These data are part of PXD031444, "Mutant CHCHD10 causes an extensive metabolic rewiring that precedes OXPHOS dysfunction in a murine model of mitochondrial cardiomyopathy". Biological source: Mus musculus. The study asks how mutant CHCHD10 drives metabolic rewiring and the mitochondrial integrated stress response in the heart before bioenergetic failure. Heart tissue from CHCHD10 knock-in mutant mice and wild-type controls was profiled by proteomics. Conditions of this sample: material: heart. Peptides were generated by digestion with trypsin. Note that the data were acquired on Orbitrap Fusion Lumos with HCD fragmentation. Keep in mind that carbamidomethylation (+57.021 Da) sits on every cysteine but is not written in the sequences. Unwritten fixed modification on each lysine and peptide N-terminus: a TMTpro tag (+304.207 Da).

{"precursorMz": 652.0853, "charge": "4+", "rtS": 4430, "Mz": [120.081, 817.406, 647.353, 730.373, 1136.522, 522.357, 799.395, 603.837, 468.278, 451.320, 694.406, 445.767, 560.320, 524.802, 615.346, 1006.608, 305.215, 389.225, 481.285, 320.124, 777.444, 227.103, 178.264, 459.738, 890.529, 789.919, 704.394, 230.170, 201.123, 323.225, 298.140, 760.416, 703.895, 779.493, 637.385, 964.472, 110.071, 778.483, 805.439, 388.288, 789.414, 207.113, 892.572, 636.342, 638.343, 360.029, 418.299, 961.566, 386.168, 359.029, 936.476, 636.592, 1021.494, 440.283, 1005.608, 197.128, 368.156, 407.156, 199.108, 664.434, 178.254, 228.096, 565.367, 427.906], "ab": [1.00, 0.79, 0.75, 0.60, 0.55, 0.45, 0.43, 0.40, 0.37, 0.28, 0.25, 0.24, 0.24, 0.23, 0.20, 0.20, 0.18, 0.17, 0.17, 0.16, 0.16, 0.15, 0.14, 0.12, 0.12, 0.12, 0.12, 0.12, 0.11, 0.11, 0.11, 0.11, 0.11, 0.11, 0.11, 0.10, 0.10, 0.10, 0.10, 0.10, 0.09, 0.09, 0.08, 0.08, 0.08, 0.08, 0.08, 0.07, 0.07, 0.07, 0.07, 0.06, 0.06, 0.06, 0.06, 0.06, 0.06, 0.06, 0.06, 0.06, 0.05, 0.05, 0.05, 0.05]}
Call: YFDSFGDLSSASAIM(+15.99)GNAK
Estimated confidence: 99%
Modifications: oxidation on M15
Molecular formula: C103[13C]14H179N23[15N]4O37S
Mass error: +3.6 ppm
Bond coverage: 9 of 18
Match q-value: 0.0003
Observed mass: 2604.312 Da
Residues the ladder does not order: L8-N17
Assignments:
  451.320 y(1) +K
  522.357 y(2) +A
  468.278 b(1) +Y
  615.346 b(2) +F
  730.373 b(3) +D
  817.406 b(4) +S
  964.472 b(5) +F
  1021.494 b(6) +G
  1136.522 b(7) +D
  799.395 b(4)-18
  440.283 a(1)
  789.414 a(4)
  936.476 a(5)
  201.123 internal LS
  320.124 internal FGD
  407.156 internal DSFG
  120.081 immonium F
  305.215 cleaved tag